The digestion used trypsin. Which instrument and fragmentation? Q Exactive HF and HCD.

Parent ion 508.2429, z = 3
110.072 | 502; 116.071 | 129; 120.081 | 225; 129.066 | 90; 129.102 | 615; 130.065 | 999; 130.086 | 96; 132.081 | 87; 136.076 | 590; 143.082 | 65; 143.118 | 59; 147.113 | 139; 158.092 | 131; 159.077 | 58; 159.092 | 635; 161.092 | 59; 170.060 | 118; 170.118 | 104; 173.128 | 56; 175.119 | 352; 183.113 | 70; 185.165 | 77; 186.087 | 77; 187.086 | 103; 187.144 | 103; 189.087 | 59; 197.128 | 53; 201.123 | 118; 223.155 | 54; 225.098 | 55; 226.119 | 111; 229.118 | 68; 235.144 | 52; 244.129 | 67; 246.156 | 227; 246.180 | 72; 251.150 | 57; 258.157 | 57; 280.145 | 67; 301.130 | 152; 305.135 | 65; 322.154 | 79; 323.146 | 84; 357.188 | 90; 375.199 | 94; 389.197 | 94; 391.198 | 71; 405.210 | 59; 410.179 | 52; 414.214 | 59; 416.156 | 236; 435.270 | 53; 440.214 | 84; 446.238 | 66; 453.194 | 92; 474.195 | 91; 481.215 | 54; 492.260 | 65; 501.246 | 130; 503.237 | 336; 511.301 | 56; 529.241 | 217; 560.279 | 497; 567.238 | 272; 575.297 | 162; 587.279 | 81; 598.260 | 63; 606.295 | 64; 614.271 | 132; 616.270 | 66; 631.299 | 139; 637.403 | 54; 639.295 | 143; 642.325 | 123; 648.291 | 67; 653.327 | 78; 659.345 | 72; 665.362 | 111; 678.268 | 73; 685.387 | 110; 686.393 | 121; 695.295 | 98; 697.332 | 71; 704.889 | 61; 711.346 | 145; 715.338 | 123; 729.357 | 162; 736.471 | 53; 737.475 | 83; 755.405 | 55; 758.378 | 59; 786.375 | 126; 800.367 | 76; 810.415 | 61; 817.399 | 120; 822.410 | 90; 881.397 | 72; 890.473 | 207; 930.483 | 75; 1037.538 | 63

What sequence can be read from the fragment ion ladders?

Precursor m/z 508.2429 at 3+ works out to 1521.707 Da neutral mass.

Reading from the C-terminal end, the y series starts at water plus a proton (19.018):
y1 175.119: +156.101 = R
y2 322.154: +147.035 = M(+15.99)
y3 453.194: +131.040 = M
y4 567.238: +114.044 = N
y5 695.295: +128.057 = Q
y7 881.397: +186.102 = a mass that would fit S + V
Last y -> MH+ (whole peptide): 641.32 = a gap of unknown composition

b ladder from the N-terminus, baseline proton = 1.007:
b2 229.118: +228.111 = a mass that would fit D + L/I, or E + V, or M + P
b4 529.241: +300.123 = a mass that would fit H + Y, or N + W
b5 642.325: +113.084 = L/I
b6 729.357: +87.032 = S

The complement of y 695.295 lies 99.07 from b 729.357: V

These singly charged ions give only part of the sequence: [gap 228.111][gap 300.123]LSVQNMM[+15.9949]R. Read L as L or I.

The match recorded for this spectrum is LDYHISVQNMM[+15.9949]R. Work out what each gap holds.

228.111 Da is LD, whose residues add up to 228.111.
300.123 Da is YH, whose residues add up to 300.122.
Calculated mass 1521.707 Da; observed 1521.707 Da.

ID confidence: 85%
Alternative assignments: LDYHISVQNM[+15.9949]MR | 15%
Annotation under the best match:
  175.119 y1
  322.154 y2
  453.194 y3
  567.238 y4
  695.295 y5
  881.397 y7
  229.118 b2
  529.241 b4
  642.325 b5
  729.357 b6
  158.092 y1-NH3
  258.157 y2-CH4SO
  389.197 y3-CH4SO
  503.237 y4-CH4SO
  631.299 y5-CH4SO
  678.268 y5-NH3
  817.399 y7-CH4SO
  930.483 y8-CH4SO
  639.295 y10-NH3 2+
  711.346 b6-H2O
  810.415 b7-H2O
  201.123 a2
  501.246 a4
  414.214 internal YHI
  416.156 internal DYH
  110.072 immonium H
  136.076 immonium Y
Likely also present: LKDKFPQTELFR, 3+, precursor 507.95. Ions: y3 435.270, y5 665.362, y7 890.473, y8 1037.538